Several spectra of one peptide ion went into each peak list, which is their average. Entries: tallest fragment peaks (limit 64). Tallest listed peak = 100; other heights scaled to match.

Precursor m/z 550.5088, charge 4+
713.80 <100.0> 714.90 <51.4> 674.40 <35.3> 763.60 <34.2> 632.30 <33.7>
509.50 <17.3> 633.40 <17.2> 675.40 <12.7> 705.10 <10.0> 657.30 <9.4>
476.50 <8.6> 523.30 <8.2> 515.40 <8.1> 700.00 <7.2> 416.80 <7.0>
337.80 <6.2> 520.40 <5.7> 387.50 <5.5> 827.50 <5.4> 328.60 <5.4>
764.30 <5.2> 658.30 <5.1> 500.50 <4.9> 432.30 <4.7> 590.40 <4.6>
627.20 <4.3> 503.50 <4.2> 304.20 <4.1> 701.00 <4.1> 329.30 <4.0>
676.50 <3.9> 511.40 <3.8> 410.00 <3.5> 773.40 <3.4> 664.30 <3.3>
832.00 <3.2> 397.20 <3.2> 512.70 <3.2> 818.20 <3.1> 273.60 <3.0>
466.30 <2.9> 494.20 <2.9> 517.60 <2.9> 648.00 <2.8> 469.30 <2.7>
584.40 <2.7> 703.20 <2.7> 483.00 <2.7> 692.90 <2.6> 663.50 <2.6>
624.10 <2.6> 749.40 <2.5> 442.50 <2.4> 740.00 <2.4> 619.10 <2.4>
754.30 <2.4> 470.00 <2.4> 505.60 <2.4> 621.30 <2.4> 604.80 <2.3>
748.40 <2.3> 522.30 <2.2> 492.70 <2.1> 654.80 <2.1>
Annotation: 304.20 = y2 +ER, 432.30 = y3 +Q, 674.40 = y5 +QN, 773.40 = y6 +V, 632.30 = b10(2+), 713.80 = b11(2+) +Y, 476.50 = b11(3+), 763.60 = b12(2+) +V, 509.50 = b12(3+), 657.30 = y5-17, 705.10 = b11-18(2+), 658.30 = y5-17 iso1, 675.40 = y5 iso1
First choice: IHDHLLM(+15.99)EEEYVQNQER
ID confidence: confident, 99%
Alternative assignments: -
Elemental formula: C93H143N27O33S
Explained intensity: 53%
From protein: 26S proteasome regulatory subunit 4 homolog (mts2, P36612)
Position in protein: 75-91
Species: Schizosaccharomyces pombe
Residues whose order the peaks leave open: I1-E10, Q13-N14, E16-R17

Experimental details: Organism(s): Schizosaccharomyces pombe. The peptide ions were fragmented by CID. MS2 resolution: low (0.5 m/z tolerance).